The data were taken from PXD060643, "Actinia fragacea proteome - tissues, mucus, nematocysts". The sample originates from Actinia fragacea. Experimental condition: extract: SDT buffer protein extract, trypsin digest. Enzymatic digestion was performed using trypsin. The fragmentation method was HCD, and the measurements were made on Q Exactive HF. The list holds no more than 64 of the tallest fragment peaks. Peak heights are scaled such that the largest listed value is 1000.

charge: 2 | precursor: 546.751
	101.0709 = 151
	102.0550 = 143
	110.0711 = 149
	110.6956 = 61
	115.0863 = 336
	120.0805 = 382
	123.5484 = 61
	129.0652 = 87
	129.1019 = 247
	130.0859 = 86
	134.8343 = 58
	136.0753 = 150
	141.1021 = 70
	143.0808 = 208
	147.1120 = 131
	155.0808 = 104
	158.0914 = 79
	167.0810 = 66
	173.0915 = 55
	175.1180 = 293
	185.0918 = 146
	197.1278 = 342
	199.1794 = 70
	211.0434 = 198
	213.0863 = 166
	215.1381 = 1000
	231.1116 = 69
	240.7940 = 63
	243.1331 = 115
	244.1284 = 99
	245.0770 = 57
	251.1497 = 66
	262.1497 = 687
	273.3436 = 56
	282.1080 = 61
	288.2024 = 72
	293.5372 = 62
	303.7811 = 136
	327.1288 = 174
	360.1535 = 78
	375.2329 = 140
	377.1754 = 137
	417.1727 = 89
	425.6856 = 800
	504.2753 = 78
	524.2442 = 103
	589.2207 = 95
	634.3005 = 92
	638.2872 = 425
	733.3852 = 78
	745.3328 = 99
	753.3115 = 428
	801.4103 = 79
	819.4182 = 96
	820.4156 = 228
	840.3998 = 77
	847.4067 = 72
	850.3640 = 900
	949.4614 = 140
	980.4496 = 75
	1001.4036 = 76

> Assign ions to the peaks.
y1 = 175.1180, y2 = 262.1497, y3 = 377.1754, y4 = 524.2442, y5 = 638.2872, y6 = 753.3115, y7 = 850.3640, y7^2 = 425.6856, b2 = 243.1331, y1-NH3 = 158.0914, y3-NH3 = 360.1535, y7-NH3^2 = 417.1727, a1 = 102.0550, a2 = 215.1381, PD-CO internal = 185.0918, PD internal = 213.0863, PDN internal = 327.1288, PDNFD internal = 589.2207, imm. F = 120.0805

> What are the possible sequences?
EIPDNFDSR 0.99

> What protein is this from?
Cathepsin B-like (LOC116293307, A0A6P8HVF3, Actinia tenebrosa), residues 80 to 88.

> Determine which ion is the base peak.
The signal at m/z 215.1381 is annotated a2: the first 2 residues (EI), charge 1+, minus CO.

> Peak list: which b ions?
b2.

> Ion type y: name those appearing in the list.
y1, y2, y3, y4, y5, y6 and y7.